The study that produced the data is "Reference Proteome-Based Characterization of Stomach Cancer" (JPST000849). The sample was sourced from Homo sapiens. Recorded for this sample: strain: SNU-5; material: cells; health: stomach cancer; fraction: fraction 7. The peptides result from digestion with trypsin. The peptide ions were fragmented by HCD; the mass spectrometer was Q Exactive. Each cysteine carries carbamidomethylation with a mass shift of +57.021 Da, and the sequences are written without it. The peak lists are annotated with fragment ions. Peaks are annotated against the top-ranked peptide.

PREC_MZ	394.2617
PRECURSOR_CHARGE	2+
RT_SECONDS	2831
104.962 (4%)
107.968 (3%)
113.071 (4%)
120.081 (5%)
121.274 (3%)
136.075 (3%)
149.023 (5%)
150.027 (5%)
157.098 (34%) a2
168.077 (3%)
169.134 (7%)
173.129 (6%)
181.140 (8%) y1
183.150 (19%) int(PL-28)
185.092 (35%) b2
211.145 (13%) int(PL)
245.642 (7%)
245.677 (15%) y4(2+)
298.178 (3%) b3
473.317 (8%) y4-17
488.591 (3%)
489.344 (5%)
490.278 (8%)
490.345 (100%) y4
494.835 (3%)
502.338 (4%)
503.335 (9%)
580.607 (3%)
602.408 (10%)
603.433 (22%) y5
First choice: SPLPIVR(+6), 0.80; else something else, 0.20
Neutral mass: 786.509 Da